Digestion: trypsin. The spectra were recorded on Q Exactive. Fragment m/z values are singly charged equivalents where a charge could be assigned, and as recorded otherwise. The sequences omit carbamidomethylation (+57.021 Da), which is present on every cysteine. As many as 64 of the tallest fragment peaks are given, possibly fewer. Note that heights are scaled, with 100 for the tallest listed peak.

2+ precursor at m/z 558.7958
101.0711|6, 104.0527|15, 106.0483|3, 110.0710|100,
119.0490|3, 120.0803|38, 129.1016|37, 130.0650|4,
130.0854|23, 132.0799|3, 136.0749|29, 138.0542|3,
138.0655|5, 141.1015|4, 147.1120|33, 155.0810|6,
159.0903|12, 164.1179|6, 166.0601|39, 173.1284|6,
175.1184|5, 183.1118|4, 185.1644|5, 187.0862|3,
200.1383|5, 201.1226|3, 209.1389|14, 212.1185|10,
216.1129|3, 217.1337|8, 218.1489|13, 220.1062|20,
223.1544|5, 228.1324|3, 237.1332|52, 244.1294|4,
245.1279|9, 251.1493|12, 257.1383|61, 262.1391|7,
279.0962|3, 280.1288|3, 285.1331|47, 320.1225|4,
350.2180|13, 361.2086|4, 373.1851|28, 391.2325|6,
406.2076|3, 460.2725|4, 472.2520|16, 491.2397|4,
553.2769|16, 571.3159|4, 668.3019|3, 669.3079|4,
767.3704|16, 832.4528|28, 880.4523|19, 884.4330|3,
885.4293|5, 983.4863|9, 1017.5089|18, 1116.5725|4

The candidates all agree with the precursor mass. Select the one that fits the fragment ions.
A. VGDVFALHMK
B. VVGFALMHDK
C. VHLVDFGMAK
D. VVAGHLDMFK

C, that is, VHLVDFGMAK. Match counts for b and y ions: 2 for A, 3 for B, 10 for C and 2 for D.

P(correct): 0.99
Interpreted peaks:
ion	m/z
immonium M	104.0527
immonium H	110.0710
immonium F	120.0803
y1-H2O	129.1016
y1-NH3	130.0854
y1	147.1120
y2-H2O	200.1383
y2-NH3	201.1226
a2	209.1389
y2	218.1489
int. HL-CO	223.1544
b2	237.1332
int. HL	251.1493
int. DFG	320.1225
b3	350.2180
y4	406.2076
y5	553.2769
y6	668.3019
y7	767.3704
y8	880.4523
y9	1017.5089
parent	1116.5725